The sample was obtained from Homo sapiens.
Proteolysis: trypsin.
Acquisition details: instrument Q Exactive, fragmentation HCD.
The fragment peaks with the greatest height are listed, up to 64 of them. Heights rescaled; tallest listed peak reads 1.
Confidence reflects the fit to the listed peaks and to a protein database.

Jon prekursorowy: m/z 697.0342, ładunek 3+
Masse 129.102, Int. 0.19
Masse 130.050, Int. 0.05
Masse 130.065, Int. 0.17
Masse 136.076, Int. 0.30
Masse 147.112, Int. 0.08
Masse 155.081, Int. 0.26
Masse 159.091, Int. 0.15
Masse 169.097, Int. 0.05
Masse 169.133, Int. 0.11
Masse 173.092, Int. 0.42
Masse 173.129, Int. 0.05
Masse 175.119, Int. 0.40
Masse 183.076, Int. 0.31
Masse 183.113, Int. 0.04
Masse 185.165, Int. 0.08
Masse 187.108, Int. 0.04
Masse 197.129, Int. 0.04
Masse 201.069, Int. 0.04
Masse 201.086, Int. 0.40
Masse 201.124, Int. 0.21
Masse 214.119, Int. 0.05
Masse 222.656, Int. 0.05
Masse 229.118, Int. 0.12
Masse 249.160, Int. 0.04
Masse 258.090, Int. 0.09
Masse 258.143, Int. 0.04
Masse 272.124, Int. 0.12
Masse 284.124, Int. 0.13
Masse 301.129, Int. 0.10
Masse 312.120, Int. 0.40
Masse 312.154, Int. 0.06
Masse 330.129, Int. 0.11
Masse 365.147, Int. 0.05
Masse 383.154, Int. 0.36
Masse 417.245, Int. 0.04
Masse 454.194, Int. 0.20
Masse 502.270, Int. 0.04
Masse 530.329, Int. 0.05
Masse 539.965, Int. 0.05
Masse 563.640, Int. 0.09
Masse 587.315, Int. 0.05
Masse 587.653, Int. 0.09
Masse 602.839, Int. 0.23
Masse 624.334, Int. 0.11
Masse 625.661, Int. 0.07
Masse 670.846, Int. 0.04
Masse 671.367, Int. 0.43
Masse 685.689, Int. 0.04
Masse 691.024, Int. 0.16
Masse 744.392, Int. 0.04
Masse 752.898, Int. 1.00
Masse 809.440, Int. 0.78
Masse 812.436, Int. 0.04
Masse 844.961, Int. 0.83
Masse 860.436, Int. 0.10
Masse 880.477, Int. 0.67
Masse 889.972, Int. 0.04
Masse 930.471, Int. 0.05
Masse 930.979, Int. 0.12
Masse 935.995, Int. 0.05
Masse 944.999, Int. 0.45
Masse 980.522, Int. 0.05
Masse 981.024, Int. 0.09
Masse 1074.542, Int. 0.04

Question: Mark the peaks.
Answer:
* 175.119 = y1
* 222.656 = y3²⁺
* 602.839 = y9²⁺
* 671.367 = y10²⁺
* 752.898 = y11²⁺
* 809.440 = y12²⁺
* 844.961 = y13²⁺
* 880.477 = y14²⁺
* 944.999 = y15²⁺
* 980.522 = y16²⁺
* 201.086 = b2
* 330.129 = b3
* 744.392 = y11-NH3²⁺
* 935.995 = y15-H2O²⁺
* 183.076 = b2-H2O
* 312.120 = b3-H2O
* 383.154 = b4-H2O
* 454.194 = b5-H2O
* 173.092 = a2
* 691.024 = parent-H2O³⁺
* 272.124 = internal AEA
* 301.129 = internal YH
* 136.076 = imm(Y)
* 981.024 = y16²⁺ M+1

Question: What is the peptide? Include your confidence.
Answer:
1. EAEAAIYHLQ[Deamidated]LFEELRR 85%

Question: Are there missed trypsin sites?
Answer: Yes, 1: after R16.

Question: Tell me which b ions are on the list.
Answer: b2 and b3.